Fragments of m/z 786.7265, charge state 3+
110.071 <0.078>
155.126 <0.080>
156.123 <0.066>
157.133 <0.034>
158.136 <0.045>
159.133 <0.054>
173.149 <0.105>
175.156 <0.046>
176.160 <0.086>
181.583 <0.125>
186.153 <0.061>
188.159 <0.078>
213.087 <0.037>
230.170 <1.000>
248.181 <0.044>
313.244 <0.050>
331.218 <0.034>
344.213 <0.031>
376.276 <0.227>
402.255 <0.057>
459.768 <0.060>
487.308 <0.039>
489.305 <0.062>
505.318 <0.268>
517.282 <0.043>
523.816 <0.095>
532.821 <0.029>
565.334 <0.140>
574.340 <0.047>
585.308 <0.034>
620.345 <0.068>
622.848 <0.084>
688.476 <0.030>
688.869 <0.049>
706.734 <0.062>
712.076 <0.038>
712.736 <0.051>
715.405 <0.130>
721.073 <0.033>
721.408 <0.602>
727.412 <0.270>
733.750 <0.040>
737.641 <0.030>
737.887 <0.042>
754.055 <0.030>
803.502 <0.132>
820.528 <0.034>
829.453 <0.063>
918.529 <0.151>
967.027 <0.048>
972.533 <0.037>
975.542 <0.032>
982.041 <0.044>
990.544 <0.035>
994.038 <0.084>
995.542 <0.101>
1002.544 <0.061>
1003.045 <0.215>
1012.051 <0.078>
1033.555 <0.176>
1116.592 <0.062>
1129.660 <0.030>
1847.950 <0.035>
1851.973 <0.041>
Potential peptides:
1. (+229.16)-TK(+229.16)DDDT(+79.97)S(+79.97)K(+229.16)DEK(+229.16) - confident, 99%
Chemical formula: C82[13C]16H166N18[15N]4O39P2; Calculated monoisotopic mass: 2357.1576 Da; Precursor mass error: +0.0 ppm; Backbone bonds with an ion: 9 of 10; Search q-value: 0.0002; Source protein: Ran-specific GTPase-activating protein 1, putative (PF3D7_0419600, Q76NN6); Protein's organism: Plasmodium falciparum
Ions assigned: cleaved tag 230.17, y(2) 505.32, y(1) 376.28, b(5) 1033.56, b(4) 918.53, b(3) 803.50, y(5)-98^2+ 523.82, y(3) 620.35, y(4)^2+ 489.31, b(6)-98 1116.59, b(4)^2+ 459.77, b(3)^2+ 402.26, b(5)^2+ 517.28, y(2)-18 487.31, b(1) 331.22, b(2) 688.48

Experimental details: Organism(s): Plasmodium falciparum 3D7. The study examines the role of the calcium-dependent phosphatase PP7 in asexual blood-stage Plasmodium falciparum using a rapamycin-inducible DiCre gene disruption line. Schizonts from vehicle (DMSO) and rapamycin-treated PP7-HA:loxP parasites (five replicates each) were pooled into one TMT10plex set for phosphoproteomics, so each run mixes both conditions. Enzyme: trypsin. Fragmentation by HCD; spectra measured on Orbitrap Eclipse.